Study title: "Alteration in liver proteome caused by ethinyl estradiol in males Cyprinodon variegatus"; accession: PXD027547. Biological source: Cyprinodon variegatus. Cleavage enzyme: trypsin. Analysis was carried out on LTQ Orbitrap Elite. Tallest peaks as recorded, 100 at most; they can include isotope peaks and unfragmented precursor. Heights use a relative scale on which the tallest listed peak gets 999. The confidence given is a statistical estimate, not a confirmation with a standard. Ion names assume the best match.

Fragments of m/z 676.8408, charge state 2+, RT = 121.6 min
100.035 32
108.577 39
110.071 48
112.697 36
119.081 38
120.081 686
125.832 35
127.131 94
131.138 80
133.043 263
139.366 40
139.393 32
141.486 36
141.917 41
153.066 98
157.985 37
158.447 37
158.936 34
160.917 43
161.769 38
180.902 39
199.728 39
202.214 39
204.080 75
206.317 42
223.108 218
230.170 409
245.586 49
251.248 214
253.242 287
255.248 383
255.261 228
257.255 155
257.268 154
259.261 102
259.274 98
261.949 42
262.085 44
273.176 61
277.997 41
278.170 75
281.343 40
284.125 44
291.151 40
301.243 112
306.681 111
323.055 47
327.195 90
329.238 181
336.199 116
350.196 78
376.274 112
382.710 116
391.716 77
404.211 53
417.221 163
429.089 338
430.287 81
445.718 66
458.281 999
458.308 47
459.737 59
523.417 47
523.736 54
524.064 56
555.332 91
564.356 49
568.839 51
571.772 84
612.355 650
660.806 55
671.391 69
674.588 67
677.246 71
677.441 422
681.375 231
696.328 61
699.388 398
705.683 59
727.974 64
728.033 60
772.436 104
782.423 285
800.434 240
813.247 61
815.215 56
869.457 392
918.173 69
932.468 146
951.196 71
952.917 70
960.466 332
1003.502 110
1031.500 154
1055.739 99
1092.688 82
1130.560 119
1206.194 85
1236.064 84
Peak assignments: 223.108 [y2+], 329.238 [b1+], 458.281 [b2+], 555.332 [b3+], 612.355 [b4+], 699.388 [b5+], 800.434 [b6+], 960.466 [b7+], 1031.500 [b8+], 681.375 [b5-H2O+], 782.423 [b6-H2O+], 301.243 [a1+], 430.287 [a2+], 671.391 [a5+], 772.436 [a6+], 932.468 [a7+], 1003.502 [a8+], 284.125 [internal-EPG], 120.081 [immonium F], 133.043 [immonium C(cam)], 230.170 [tag ion], 127.131 [reporter], 131.138 [reporter]
Proposed sequence: [+229.1629]-VEPGSTC[+57.0215]AVFG
Confidence in the match: 99%
Mods: a TMT 6/10/11-plex tag on the N-terminus and carbamidomethylation on C7
Formula: C56[13C]4H94N13[15N]O19S
Monoisotopic mass: 1351.6645 Da
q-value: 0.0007
Observed mass: 1351.667 Da
Residues the ladder does not order: F10-G11